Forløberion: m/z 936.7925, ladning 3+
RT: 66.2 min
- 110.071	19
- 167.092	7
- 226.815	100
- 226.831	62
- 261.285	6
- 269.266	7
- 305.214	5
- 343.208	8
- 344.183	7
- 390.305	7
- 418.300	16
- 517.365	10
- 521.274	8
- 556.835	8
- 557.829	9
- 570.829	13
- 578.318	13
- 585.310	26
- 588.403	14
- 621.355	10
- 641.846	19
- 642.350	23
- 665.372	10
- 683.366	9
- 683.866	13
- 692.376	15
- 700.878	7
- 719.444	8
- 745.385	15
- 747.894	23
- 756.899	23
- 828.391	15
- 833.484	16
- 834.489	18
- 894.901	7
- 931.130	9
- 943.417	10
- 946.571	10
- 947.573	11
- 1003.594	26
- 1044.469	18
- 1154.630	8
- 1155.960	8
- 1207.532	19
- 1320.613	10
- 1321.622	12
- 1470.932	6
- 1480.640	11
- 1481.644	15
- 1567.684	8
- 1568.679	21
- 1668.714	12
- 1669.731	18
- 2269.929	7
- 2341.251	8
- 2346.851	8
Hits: {"[TMTpro]-LVAMGGIGHTSC[Carbamidomethyl]LYTDQDNQPAR": "99%"}
PTMs: a TMTpro tag on the N-terminus and carbamidomethylation on C12; Chemical formula: C112[13C]7H191N33[15N]2O39S2; Explained intensity: 43%; Bond coverage: 17 of 22; Measured neutral mass: 2807.356 Da
Assignments:
ion	m/z
imm H	110.07
tag ion	305.21
y(3)	343.21
a(1)	390.31
b(1)	418.30
b(2)	517.37
b(9) 2+	570.83
y(5)	585.31
b(3)	588.40
b(10) 2+	621.36
b(4)	719.44
y(7)	828.39
b(6)	833.48
prec-NH3 3+	931.13
y(8)	943.42
b(7)	946.57
b(7) isotope	947.57
b(8)	1003.59
y(9)	1044.47
y(10)	1207.53
y(11)	1320.61
y(11) isotope	1321.62
y(12)	1480.64
y(12) isotope	1481.64
y(13)	1567.68
y(14)	1668.71
y(14) isotope	1669.73

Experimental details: Digested with trypsin. MS used: Orbitrap Fusion Lumos.